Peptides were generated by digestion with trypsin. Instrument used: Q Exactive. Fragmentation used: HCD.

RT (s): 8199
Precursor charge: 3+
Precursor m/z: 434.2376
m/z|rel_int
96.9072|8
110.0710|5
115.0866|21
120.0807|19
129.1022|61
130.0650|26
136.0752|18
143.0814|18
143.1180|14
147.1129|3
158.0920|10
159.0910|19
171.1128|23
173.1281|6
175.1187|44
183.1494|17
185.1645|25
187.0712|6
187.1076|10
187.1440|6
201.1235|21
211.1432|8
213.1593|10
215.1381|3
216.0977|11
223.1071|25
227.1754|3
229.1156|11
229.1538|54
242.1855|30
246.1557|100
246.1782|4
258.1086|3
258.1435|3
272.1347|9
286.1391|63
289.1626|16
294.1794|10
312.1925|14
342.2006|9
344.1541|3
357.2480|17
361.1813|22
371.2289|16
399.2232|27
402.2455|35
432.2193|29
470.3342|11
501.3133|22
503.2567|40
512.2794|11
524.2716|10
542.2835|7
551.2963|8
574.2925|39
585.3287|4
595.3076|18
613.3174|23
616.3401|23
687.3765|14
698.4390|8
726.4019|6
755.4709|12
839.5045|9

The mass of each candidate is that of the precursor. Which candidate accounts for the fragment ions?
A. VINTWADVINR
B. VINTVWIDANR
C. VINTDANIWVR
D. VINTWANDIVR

VINTWADVINR, option A. Matched b and y ions stand at 7 for A, 3 for B, 2 for C and 4 for D.

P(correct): 0.99
Assignments: y1 175.1187, y2 289.1626, y3 402.2455, y4 501.3133, y5 616.3401, y6 687.3765, b2 213.1593, y1-17 158.0920, y2-17 272.1347, a2 185.1645, immonium W 159.0910